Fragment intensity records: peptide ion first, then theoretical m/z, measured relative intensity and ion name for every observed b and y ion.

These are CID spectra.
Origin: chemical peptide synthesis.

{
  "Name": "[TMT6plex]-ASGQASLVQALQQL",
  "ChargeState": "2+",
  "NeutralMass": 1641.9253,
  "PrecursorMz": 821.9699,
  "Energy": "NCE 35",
  "masses": [260.160,301.207,388.219,445.261,501.303,572.340,573.319,644.357,700.399,731.389,799.467,844.473,912.551,943.541,999.583,1070.620,1071.600,1142.637,1255.721,1342.733,1383.779],
  "heights": [4,4,14,2,8,100,22,17,54,10,31,30,2,74,7,3,39,30,50,2,28],
  "annotation": ["y2","b1","y3","b3","y4","y5","b4","b5","y6","b6","y7","b7","y8","b8","y9","y10","b9","b10","b11","y13","b12"]
}

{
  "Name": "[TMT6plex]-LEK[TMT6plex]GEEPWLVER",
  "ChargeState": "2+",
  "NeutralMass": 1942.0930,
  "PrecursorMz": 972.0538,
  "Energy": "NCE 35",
  "masses": [343.254,403.230,472.297,516.314,572.834,621.361,702.393,714.400,736.409,770.942,799.446,800.930,820.477,829.555,884.998,886.576,928.489,1015.619,1057.531,1114.553,1144.661,1241.714,1427.793,1471.811,1540.878,1600.853,1639.946,1768.989],
  "heights": [4,1,8,4,14,8,3,39,48,26,100,40,21,18,33,11,37,40,7,21,71,2,9,10,8,6,4,21],
  "annotation": ["b1","y3","b2","y4","b6^2","b7^2","y5","b8^2","y10^2","b9^2","y6","y11^2","b10^2","b3","b11^2","b4","y7","b5","y8","y9","b6","b7","b8","y10","b9","y11","b10","b11"]
}

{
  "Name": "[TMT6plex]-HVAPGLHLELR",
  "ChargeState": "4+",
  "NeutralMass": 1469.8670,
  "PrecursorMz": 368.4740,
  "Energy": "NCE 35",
  "masses": [175.119,184.118,233.652,265.668,269.171,288.203,312.187,314.522,334.198,335.866,346.208,352.217,390.740,395.231,402.750,417.246,419.251,466.298,467.777,471.280,503.296,530.330,537.335,648.885,667.389],
  "heights": [2,2,28,2,44,7,33,9,3,3,3,2,1,3,2,4,5,13,100,5,9,6,7,1,1],
  "annotation": ["y1","b1^2","b2^2","y4^2","b3^2","y2","y8^3","b7^3","y5^2","y9^3","b5^2","b8^3","y6^2","b9^3","b6^2","y3","y7^2","b2","y8^2","b7^2","y9^2","y4","b3","b10^2","y5"]
}

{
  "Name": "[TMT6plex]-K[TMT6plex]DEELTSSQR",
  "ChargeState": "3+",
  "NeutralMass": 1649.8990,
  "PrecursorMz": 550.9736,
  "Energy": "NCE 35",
  "masses": [175.119,294.218,303.178,346.190,351.731,390.210,410.712,416.252,475.233,477.242,480.774,532.746,537.316,578.289,587.840,631.356,674.872,691.373,702.455,738.901,820.416,949.458,1064.485,1073.624],
  "heights": [11,5,8,2,100,3,1,19,2,6,42,28,28,21,22,15,19,18,4,35,13,38,3,1],
  "annotation": ["y1","b1^2","y2","y6^2","b2^2","y3","y7^2","b3^2","y8^2","y4","b4^2","y9^2","b5^2","y5","b6^2","b7^2","b8^2","y6","b2","b9^2","y7","y8","y9","b5"]
}

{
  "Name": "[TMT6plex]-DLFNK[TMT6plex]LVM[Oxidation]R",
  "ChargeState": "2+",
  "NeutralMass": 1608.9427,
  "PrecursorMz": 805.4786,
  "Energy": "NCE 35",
  "masses": [345.197,458.281,534.307,538.829,595.371,605.350,633.384,644.905,718.423,719.393,891.565,1005.608,1076.651,1152.676,1189.734,1265.760,1288.803,1435.838],
  "heights": [14,6,3,3,6,4,100,10,6,9,3,3,4,3,4,7,7,6],
  "annotation": ["b1","b2","y4","b5^2","b6^2","b3","y8^2","b7^2","b8^2","b4","y5","y6","b5","y7","b6","y8","b7","b8"]
}

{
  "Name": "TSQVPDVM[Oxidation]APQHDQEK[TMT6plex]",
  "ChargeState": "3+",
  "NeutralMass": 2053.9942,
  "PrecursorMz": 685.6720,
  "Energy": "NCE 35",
  "masses": [317.146,416.214,555.791,591.309,654.306,664.827,714.361,771.875,820.401,869.935,933.964],
  "heights": [3,7,2,2,4,6,2,1,100,9,1],
  "annotation": ["b3","b4","y7^2","y8^2","b12^2","y9^2","y10^2","y11^2","y12^2","y13^2","y14^2"]
}

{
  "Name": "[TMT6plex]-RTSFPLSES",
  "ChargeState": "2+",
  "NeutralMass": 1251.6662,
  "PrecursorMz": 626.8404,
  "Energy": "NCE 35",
  "masses": [235.092,322.124,361.213,386.271,409.740,466.282,487.319,509.798,532.261,574.319,574.351,679.330,721.419,818.472,931.556,1018.588],
  "heights": [1,1,2,2,16,16,3,20,11,20,100,3,13,6,10,4],
  "annotation": ["y2","y3","b4^2","b1","b5^2","b6^2","b2","b7^2","y5","b8^2","b3","y6","b4","b5","b6","b7"]
}

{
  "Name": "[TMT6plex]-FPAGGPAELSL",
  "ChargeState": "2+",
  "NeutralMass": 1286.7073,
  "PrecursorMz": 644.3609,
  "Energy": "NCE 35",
  "masses": [219.134,332.218,377.239,461.261,532.298,545.328,602.350,629.350,659.371,686.372,743.393,827.461,911.483,956.504,1069.588],
  "heights": [10,13,100,3,10,23,13,10,17,3,17,10,93,53,20],
  "annotation": ["y2","y3","b1","y4","y5","b3","b4","y6","b5","y7","y8","b7","y10","b8","b9"]
}

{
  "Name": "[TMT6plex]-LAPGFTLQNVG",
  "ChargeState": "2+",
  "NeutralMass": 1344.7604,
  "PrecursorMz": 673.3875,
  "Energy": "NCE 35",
  "masses": [343.254,414.291,631.341,715.434,929.566,932.484,1003.521,1057.624],
  "heights": [37,100,25,12,25,87,25,12],
  "annotation": ["b1","b2","y6","b5","b7","y9","y10","b8"]
}

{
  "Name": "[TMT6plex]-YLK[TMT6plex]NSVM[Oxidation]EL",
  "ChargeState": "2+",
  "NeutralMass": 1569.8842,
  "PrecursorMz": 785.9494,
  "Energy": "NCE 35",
  "masses": [393.234,408.180,489.313,506.318,507.248,532.829,582.363,589.836,594.280,655.881,708.323,720.402,863.576,977.618,1064.651,1065.581,1163.719,1178.665],
  "heights": [7,3,8,10,2,22,37,1,1,38,6,100,9,3,3,8,11,8],
  "annotation": ["b1","y3","b4^2","b2","y4","b5^2","b6^2","y8^2","y5","b7^2","y6","b8^2","b3","b4","b5","y7","b6","y8"]
}

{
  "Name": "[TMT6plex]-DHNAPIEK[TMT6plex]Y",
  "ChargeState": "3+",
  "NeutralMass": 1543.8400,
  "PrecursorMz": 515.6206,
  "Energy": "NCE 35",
  "masses": [182.081,241.632,298.653,334.172,345.197,382.698,391.237,439.240,475.281,482.256,503.761,532.303,539.339,596.299,600.832,667.336,668.382,682.390,764.389,781.466,878.518],
  "heights": [4,1,17,25,19,14,1,49,12,13,100,3,9,7,8,30,27,1,1,3,12],
  "annotation": ["y1","b2^2","b3^2","b4^2","b1","b5^2","y4^2","b6^2","y6^2","b2","b7^2","y7^2","y2","b3","y8^2","b4","y3","b8^2","b5","y4","y5"]
}

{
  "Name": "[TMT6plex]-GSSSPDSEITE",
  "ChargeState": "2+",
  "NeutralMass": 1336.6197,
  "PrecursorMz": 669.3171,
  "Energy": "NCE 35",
  "masses": [249.108,362.192,461.256,491.235,548.288,578.267,645.341,760.367,790.346,847.399,877.379,976.442,1089.526,1190.574],
  "heights": [43,7,4,7,20,7,11,4,11,7,2,33,100,4],
  "annotation": ["y2","y3","b3","y4","b4","y5","b5","b6","y7","b7","y8","b8","b9","b10"]
}